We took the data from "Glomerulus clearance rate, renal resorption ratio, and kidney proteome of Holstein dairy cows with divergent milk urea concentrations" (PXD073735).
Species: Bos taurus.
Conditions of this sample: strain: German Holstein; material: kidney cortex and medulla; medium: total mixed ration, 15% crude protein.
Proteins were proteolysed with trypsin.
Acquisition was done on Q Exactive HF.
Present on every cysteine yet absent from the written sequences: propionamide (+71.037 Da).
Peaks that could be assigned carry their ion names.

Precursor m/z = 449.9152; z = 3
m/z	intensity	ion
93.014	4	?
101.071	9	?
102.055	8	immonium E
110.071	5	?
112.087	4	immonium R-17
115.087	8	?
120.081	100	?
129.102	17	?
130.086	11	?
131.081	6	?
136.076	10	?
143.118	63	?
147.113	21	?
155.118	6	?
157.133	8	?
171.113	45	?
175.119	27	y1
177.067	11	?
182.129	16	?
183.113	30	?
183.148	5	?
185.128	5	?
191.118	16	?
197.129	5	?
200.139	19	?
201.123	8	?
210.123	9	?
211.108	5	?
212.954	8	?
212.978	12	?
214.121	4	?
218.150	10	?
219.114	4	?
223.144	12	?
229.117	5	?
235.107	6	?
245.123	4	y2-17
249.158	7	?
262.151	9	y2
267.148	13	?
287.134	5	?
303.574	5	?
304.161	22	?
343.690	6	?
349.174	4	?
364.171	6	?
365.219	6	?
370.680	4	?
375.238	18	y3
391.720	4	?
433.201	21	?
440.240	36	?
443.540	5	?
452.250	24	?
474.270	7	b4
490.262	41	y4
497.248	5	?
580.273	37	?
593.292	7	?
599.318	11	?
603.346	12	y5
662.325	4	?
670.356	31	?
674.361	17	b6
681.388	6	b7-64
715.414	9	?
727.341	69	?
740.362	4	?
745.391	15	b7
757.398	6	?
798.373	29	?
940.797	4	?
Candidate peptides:
* KVM[Oxidation]VAEALDISR (90%)
Monoisotopic mass: 1346.7228 Da; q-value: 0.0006